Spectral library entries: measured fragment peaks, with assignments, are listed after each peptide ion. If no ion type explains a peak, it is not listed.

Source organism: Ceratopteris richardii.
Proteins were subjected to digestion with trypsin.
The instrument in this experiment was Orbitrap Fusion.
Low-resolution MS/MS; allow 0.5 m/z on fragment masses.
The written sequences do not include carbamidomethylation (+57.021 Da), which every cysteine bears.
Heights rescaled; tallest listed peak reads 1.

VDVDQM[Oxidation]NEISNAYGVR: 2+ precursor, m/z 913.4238
1. 331.2 ; intensité 0.105 y3
2. 679.3 ; intensité 0.078 y6
3. 699.3 ; intensité 0.160 y12++
4. 749.3 ; intensité 1.000 y7-NH3
5. 750.3 ; intensité 0.205 y7-NH3 13C
6. 766.1 ; intensité 0.342 y7
7. 806.6 ; intensité 0.066 y14++
Estimated confidence: 0.99

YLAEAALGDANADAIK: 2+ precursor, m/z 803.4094
1. 520.4 ; intensité 0.076 a5
2. 548.2 ; intensité 0.074 b5
3. 591.4 ; intensité 0.052 a6
4. 619.4 ; intensité 0.195 b6
5. 631.3 ; intensité 0.098 y6
6. 702.3 ; intensité 0.210 y7
7. 704.4 ; intensité 0.154 a7
8. 732.4 ; intensité 0.590 b7
9. 733.3 ; intensité 0.099 b7 13C
10. 789.5 ; intensité 0.126 b8
11. 794.3 ; intensité 0.181 p-H2O++
12. 817.4 ; intensité 0.299 y8
13. 874.4 ; intensité 1.000 y9
14. 875.4 ; intensité 0.424 y9 13C
15. 987.5 ; intensité 0.381 y10
16. 988.7 ; intensité 0.116 y10 13C
17. 1058.6 ; intensité 0.332 y11
18. 1059.6 ; intensité 0.127 y11 13C
19. 1112.7 ; intensité 0.071 y12-NH3
20. 1129.6 ; intensité 0.065 y12
21. 1275.5 ; intensité 0.053 b13
22. 1329.7 ; intensité 0.131 y14
Estimated confidence: 0.99

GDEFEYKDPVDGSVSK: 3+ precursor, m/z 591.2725
1. 302.0 ; intensité 0.063 b3
2. 394.8 ; intensité 0.383 y8++
3. 431.1 ; intensité 0.077 b4-H2O
4. 477.3 ; intensité 0.283 y5
5. 478.4 ; intensité 0.100 y5 13C
6. 483.8 ; intensité 0.085 b8-H2O++
7. 492.6 ; intensité 0.110 b8++
8. 516.4 ; intensité 0.201 y10++
9. 532.2 ; intensité 0.065 b9-H2O++
10. 541.1 ; intensité 0.143 b9++
11. 578.2 ; intensité 0.239 b5
12. 579.3 ; intensité 0.106 b5 13C
13. 581.9 ; intensité 0.215 b10-H2O++
14. 598.0 ; intensité 0.089 y11++
15. 648.2 ; intensité 0.136 b11++
16. 653.5 ; intensité 0.122 y12-H2O++
17. 662.4 ; intensité 0.838 y12++
18. 736.0 ; intensité 1.000 y13++
19. 741.3 ; intensité 0.081 b6
20. 788.4 ; intensité 0.200 y8
21. 800.6 ; intensité 0.236 y14++
22. 903.3 ; intensité 0.088 y9
23. 984.4 ; intensité 0.160 b8
Estimated confidence: 0.99

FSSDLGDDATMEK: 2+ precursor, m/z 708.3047
1. 407.2 ; intensité 0.234 y3
2. 437.3 ; intensité 0.113 b4
3. 532.2 ; intensité 0.235 b5-H2O
4. 579.3 ; intensité 0.104 y5
5. 694.4 ; intensité 0.339 y6
6. 699.5 ; intensité 0.693 p-H2O++
7. 722.2 ; intensité 0.123 b7
8. 866.3 ; intensité 1.000 y8
9. 867.4 ; intensité 0.625 y8 13C
10. 979.5 ; intensité 0.394 y9
11. 980.5 ; intensité 0.215 y9 13C
12. 1094.6 ; intensité 0.099 y10
13. 1181.5 ; intensité 0.272 y11
Estimated confidence: 0.99

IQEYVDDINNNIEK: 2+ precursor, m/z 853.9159
1. 669.1 ; intensité 0.363 y11++
2. 731.3 ; intensité 1.000 y6
3. 733.6 ; intensité 0.491 y12++
4. 748.3 ; intensité 0.468 b6
5. 844.5 ; intensité 0.588 y7
6. 976.4 ; intensité 0.409 b8
7. 1074.5 ; intensité 0.838 y9
8. 1173.6 ; intensité 0.873 y10
9. 1431.6 ; intensité 0.540 b12
10. 1465.6 ; intensité 0.960 y12
Estimated confidence: 0.99